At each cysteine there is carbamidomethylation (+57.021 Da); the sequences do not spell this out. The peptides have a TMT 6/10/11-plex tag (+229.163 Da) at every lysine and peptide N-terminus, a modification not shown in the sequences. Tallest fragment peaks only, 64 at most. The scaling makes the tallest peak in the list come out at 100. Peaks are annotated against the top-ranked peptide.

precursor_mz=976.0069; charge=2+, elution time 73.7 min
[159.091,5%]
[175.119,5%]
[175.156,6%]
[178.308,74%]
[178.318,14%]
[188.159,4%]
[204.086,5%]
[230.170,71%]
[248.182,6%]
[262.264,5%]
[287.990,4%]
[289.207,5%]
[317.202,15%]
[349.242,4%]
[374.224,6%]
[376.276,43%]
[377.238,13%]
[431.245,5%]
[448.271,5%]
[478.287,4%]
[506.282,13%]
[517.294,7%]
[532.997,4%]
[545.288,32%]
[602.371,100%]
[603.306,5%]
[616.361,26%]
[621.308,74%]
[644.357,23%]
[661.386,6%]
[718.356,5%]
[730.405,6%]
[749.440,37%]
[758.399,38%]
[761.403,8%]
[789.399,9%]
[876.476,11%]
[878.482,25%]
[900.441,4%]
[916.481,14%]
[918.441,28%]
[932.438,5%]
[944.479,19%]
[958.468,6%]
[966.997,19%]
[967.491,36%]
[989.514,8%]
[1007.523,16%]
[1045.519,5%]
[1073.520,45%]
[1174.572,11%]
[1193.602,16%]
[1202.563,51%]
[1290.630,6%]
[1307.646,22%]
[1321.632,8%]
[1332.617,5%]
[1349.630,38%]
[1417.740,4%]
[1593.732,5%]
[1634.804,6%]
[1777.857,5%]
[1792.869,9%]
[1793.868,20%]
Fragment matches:
ion	m/z
y1 +K	376.276
y3 +PE	602.371
y4 +F	749.440
y5 +E	878.482
y6 +E	1007.523
y7 +W	1193.602
y8 +N	1307.646
y11 2+ +GNV	789.399
y12 +G	1634.804
b1 +S	317.202
b2 +G	374.224
b3 +G	431.245
b4 +N	545.288
b5 +V	644.357
b6 +N	758.399
b7 +W	944.479
b8 +E	1073.520
b9 +E	1202.563
b10 +F	1349.630
y6-H2O	989.514
y8-NH3	1290.630
b10-NH3	1332.617
a1	289.207
a4	517.294
a5	616.361
a6	730.405
a7	916.481
a9	1174.572
a10	1321.632
parent-H2O 2+	966.997
parent-NH3 2+	967.491
imm(W)	159.091
intact tag	230.170
Ranked matches: {"SGGNVNWEEFPEK": "very strong"}
PTMs: only the fixed ones
Molecular formula: C82[13C]8H133N19[15N]2O27
Monoisotopic mass: 1949.9889 Da
Error: +5.3 ppm
Matched intensity: 68%
Backbone bonds with an ion: 11 of 12
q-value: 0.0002
Stretches of unproven order: P11-E12

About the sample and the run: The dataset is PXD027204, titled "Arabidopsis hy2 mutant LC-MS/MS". The sample is from Arabidopsis thaliana. The sample: strain: Col-4; material: seedlings; genotype: wild type; medium: half-strength Murashige and Skoog, 1% sucrose, agar; fraction: 5. The enzyme used for digestion was trypsin. Instrument = Orbitrap Fusion Lumos; fragmentation = HCD.